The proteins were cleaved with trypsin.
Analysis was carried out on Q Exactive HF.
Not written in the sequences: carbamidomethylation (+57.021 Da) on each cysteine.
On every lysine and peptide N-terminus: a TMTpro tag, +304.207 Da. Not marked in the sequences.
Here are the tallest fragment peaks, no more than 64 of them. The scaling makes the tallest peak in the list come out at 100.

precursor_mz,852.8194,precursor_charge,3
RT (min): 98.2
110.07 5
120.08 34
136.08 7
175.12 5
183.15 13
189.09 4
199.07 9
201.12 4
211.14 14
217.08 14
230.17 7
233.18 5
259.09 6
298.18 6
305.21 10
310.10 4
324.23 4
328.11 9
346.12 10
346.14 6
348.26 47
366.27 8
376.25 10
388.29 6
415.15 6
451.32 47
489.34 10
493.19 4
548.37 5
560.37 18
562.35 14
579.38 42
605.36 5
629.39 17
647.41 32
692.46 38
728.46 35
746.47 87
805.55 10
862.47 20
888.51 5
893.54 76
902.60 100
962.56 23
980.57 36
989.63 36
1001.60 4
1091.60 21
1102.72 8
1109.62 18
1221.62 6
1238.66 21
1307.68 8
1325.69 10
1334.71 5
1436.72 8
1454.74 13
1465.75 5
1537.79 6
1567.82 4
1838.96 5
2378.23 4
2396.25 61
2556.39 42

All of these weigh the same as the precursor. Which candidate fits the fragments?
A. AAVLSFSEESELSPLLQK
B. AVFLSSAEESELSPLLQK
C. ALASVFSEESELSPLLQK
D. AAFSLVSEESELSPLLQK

Answer: C, ALASVFSEESELSPLLQK. Counting the matched b and y ions gives 16 for A, 14 for B, 19 for C and 15 for D.

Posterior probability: 99%
Marked peaks:
* 451.32 = y1
* 579.38 = y2
* 692.46 = y3
* 805.55 = y4
* 902.60 = y5
* 989.63 = y6
* 1102.72 = y7
* 376.25 = b1
* 489.34 = b2
* 560.37 = b3
* 647.41 = b4
* 746.47 = b5
* 893.54 = b6
* 980.57 = b7
* 1109.62 = b8
* 1238.66 = b9
* 1325.69 = b10
* 1454.74 = b11
* 1567.82 = b12
* 562.35 = y2-NH3
* 629.39 = b4-H2O
* 728.46 = b5-H2O
* 962.56 = b7-H2O
* 1091.60 = b8-H2O
* 1307.68 = b10-H2O
* 1436.72 = b11-H2O
* 348.26 = a1
* 183.15 = int. PL-CO
* 189.09 = int. SE-CO
* 199.07 = int. SE-H2O
* 201.12 = int. LS
* 211.14 = int. PL
* 217.08 = int. SE
* 259.09 = int. EE
* 298.18 = int. LSP
* 324.23 = int. PLL
* 328.11 = int. SEE-H2O
* 346.12 = int. SEE
* 493.19 = int. FSEE
* 120.08 = immonium F
* 305.21 = intact tag